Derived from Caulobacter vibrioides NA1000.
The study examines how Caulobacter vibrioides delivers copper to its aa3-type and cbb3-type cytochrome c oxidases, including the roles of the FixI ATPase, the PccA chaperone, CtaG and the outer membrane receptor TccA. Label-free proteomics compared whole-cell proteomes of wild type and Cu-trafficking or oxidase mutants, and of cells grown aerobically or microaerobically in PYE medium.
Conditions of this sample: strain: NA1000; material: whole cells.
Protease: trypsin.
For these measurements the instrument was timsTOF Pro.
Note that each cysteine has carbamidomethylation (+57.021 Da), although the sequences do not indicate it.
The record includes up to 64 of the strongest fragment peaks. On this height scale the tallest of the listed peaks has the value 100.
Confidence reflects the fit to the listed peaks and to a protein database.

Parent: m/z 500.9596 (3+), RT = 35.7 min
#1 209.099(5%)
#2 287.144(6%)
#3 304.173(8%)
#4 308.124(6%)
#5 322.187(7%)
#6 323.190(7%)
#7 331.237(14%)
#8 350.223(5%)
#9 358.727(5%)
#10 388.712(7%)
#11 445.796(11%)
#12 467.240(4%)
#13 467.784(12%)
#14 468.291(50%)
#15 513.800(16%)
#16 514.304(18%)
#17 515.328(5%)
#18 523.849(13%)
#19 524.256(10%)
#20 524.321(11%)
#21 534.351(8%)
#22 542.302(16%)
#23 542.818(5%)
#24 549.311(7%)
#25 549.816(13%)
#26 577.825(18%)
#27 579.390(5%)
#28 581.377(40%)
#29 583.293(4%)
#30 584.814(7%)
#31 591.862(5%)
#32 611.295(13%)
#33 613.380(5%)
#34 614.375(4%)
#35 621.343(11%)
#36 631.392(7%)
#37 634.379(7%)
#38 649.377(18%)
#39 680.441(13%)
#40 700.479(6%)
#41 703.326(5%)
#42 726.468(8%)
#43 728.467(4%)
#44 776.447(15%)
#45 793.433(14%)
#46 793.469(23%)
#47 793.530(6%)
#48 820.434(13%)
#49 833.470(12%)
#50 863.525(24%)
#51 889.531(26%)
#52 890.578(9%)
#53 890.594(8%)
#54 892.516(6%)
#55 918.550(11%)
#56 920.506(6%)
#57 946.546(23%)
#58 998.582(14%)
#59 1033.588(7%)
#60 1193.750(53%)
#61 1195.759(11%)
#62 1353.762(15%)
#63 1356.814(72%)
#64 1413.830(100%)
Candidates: {"SGYFRPIVLHALK": "99%"}
Modified residues: none | Share of listed intensity explained: 49% | Observed mass: 1499.857 Da | Residues the ladder does not order: L12-K13
Fragment ions:
- 308.124: b3
- 322.187: internal LHA
- 331.237: y3
- 445.796: y8 2+
- 467.240: internal YFR
- 468.291: y4
- 515.328: y9-NH3 2+
- 523.849: y9 2+
- 581.377: y5
- 611.295: b5
- 621.343: b11 2+
- 631.392: internal PIVLHA
- 680.441: y6
- 793.530: y7
- 890.578: y8
- 920.506: b8
- 1033.588: b9
- 1193.750: y10
- 1356.814: y11
- 1413.830: y12